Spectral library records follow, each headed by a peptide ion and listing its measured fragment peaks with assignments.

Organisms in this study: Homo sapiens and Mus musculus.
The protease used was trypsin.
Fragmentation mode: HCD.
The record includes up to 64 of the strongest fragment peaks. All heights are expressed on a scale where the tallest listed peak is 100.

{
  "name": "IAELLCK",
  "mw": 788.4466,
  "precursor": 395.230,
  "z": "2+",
  "ions": [[110.0712, 45], [110.0802, 3], [120.0807, 7], [129.1019, 8, "y1-H2O"], [130.0861, 4, "y1-NH3"], [136.0755, 2], [138.0666, 2], [147.1000, 1], [147.1127, 8, "y1"], [157.1333, 12, "a2"], [158.0922, 5], [166.0607, 27], [169.1331, 8], [173.1282, 22], [175.1187, 18], [178.1337, 9], [185.1279, 9, "b2"], [191.1178, 2], [197.1284, 6], [201.0869, 5], [201.1242, 5], [215.1393, 2], [217.1012, 2], [219.1133, 3], [223.1550, 21], [232.1097, 2, "y2-H2O"], [234.1234, 20], [243.1352, 2], [250.1208, 12, "y2"], [251.1181, 3], [251.1501, 38], [257.1400, 7], [285.1346, 7], [305.1613, 9], [314.1707, 11, "b3"], [322.1870, 4], [330.1808, 3], [339.1792, 70], [363.2070, 6, "y3"], [375.2345, 3], [376.1985, 2], [378.2056, 4], [393.2246, 21], [398.2211, 4], [427.2498, 2, "b4"], [476.2870, 12, "y4"], [494.3012, 2], [523.2644, 5], [540.2925, 100], [587.3251, 3, "y5-H2O"], [589.3653, 16], [593.3650, 4], [605.3309, 14, "y5"], [676.3695, 30, "y6"], [677.3623, 16], [692.4360, 3]]
}
Reliability: fairly confident, 95%

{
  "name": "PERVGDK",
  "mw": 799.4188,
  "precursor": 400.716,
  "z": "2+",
  "ions": [[110.0715, 12], [116.6231, 7], [120.0805, 9], [126.0553, 7], [129.1020, 88, "y1-H2O"], [130.0857, 86, "y1-NH3"], [136.0752, 7], [141.0663, 6], [147.1125, 79, "y1"], [152.0697, 6], [157.1333, 11], [159.1127, 59], [167.1178, 9], [173.1273, 8], [175.1192, 19], [180.2103, 5], [183.1487, 21], [185.1279, 7], [187.1065, 8], [199.1074, 13, "a2"], [201.1241, 9], [210.4926, 7], [211.1418, 9], [218.1488, 6], [226.1182, 8], [227.1011, 13, "b2"], [262.1369, 12, "y2"], [294.6491, 13], [319.1607, 11, "y3"], [327.6630, 16, "b6++"], [336.6692, 25], [337.1663, 9], [343.1752, 55], [369.7144, 8], [382.7060, 13], [383.2019, 17, "b3"], [391.7086, 30, "p-H2O++"], [392.2051, 30, "p-NH3++"], [418.2275, 11, "y4"], [446.2352, 7], [450.7175, 11], [497.2442, 7], [539.2925, 16, "b5"], [556.3144, 8, "y5-H2O"], [557.2809, 24], [574.3304, 33, "y5"], [588.2928, 82], [616.3388, 18], [634.3395, 11], [637.2983, 10, "b6-NH3"], [652.3005, 31], [654.3202, 96, "b6"], [670.3184, 7], [671.3266, 13], [672.3334, 38], [685.3593, 28, "y6-H2O"], [686.3486, 14, "y6-NH3"], [703.3710, 100, "y6"]]
}
Reliability: confident, 99%